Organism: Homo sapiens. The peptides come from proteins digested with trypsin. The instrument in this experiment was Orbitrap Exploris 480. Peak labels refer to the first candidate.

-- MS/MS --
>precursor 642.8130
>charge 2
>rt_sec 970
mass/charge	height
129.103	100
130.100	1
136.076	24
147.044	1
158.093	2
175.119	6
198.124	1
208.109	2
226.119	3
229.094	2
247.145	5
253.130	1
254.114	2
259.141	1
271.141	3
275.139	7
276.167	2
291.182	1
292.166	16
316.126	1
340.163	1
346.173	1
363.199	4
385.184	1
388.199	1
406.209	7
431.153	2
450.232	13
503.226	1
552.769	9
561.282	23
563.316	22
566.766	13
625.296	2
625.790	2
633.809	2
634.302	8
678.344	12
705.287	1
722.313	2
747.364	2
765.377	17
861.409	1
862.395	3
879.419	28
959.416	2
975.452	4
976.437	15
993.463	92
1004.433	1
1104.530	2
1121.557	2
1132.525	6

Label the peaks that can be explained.
175.119  y1 +R
276.167  y2 +T
363.199  y3 +S
450.232  y4 +S
563.316  y5 +I
678.344  y6 +D
765.377  y7 +S
879.419  y8 +N
993.463  y9 +N
1121.557  y10 +K
561.282  y10++
292.166  b2 +YK
406.209  b3 +N
722.313  b6 +NSD
158.093  y1-NH3
259.141  y2-NH3
346.173  y3-NH3
747.364  y7-H2O
861.409  y8-H2O
862.395  y8-NH3
975.452  y9-H2O
976.437  y9-NH3
1104.530  y10-NH3
552.769  y10-NH3++
275.139  b2-NH3
388.199  b3-H2O
503.226  b4-NH3
705.287  b6-NH3
633.809  p-H2O++
634.302  p-NH3++
229.094  internal NN
316.126  internal NNS
431.153  internal NNSD
136.076  Imm-Y

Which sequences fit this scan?
YKNNSDISSTR (confidence 99%)

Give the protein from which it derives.
Immunoglobulin heavy constant mu (IGHM, P01871), residues 44 to 54.

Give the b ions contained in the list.
b2, b3 and b6.